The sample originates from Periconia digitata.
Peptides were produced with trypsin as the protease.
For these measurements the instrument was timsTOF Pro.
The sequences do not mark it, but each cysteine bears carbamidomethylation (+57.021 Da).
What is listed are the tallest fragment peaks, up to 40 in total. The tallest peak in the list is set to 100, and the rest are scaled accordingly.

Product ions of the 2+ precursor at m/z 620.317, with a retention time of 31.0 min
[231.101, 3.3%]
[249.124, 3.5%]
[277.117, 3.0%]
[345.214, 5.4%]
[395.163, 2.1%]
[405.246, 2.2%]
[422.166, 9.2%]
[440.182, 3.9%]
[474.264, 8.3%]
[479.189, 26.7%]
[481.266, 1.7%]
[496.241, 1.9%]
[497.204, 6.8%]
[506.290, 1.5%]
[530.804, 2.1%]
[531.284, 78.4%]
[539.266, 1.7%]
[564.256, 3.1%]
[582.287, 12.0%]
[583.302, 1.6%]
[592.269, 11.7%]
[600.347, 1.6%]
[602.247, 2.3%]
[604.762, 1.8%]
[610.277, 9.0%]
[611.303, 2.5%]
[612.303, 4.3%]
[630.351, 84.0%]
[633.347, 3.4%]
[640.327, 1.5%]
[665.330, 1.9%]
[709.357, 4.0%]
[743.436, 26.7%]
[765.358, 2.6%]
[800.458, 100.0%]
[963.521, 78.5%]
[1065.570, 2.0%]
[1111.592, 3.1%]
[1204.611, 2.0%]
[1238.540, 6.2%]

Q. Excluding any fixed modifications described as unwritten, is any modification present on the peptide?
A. Nope.

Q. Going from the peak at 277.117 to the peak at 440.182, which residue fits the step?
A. It works out to 163.065, which fits tyrosine (Y) (residue mass 163.063).

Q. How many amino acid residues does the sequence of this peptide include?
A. 11 residues.

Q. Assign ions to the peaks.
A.
y4+	474.264
y5+	531.284
y6+	630.351
y7+	743.436
y8+	800.458
y9+	963.521
b2+	277.117
b3+	440.182
b4+	497.204
b5+	610.277
b6+	709.357
b3-H2O+	422.166
b4-H2O+	479.189
b5-H2O+	592.269
a2+	249.124
a5+	582.287
p-H2O++	611.303

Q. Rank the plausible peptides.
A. EFYGLVGEAVR
Chance of being right: 99%

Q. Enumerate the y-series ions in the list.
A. y4, y5, y6, y7, y8 and y9.

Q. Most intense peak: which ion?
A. The ion y8+ gives the peak at m/z 800.458; it corresponds to the last 8 residues (GLVGEAVR), charge 1+.

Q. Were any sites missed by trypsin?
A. None present.

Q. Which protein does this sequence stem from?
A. ATP synthase regulation protein NCA2 (PDIGIT_LOCUS13843, A0A9W4URS3), residues 215 to 225.